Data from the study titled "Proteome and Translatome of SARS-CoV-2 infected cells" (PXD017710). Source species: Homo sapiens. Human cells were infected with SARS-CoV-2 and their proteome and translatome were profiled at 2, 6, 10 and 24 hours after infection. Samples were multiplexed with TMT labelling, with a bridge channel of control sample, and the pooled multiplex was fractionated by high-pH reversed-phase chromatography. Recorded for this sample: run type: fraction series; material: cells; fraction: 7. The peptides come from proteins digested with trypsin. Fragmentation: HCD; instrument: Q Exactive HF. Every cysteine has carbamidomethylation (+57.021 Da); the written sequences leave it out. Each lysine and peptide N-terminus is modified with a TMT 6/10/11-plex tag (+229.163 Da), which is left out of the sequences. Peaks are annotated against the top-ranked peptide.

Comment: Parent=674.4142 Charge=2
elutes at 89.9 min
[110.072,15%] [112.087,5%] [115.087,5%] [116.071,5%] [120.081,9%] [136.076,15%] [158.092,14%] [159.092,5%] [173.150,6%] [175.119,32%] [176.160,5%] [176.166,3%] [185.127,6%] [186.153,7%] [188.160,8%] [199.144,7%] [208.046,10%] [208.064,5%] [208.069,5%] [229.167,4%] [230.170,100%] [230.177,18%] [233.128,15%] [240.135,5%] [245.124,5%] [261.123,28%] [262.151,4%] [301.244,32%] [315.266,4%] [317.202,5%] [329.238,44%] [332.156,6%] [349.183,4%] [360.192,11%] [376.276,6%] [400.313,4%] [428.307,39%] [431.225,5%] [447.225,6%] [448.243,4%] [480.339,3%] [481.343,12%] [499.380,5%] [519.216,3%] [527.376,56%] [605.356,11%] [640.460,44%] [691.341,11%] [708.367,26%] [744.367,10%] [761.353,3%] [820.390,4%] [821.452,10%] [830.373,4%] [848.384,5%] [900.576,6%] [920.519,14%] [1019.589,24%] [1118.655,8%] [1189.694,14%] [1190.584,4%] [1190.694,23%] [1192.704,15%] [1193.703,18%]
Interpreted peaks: y1 at 175.119, y2 at 262.151, y3 at 349.183, y6 at 708.367, y7 at 821.452, y8 at 920.519, y9 at 1019.589, b1 at 329.238, b2 at 428.307, b3 at 527.376, b4 at 640.460, b6 at 900.576, y1-17 at 158.092, y2-17 at 245.124, y3-17 at 332.156, y4-17 at 431.225, y6-17 at 691.341, a1 at 301.244, a2 at 400.313, a3 at 499.380, internal-VV at 199.144, internal-PY-28 at 233.128, internal-PY at 261.123, internal-PYV at 360.192, internal-PYVS at 447.225, imm R-17 at 112.087, imm Y at 136.076, intact tag at 230.170
Best hit: VVVIPYVSSR
Confidence: 99%
Elemental formula: C60[13C]4H107N14[15N]O16; Precursor error: +1.0 ppm; Explained intensity: 67%; Bond coverage: 8 of 9; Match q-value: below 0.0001; Organism: Homo sapiens; Precursor neutral mass: 1346.814 Da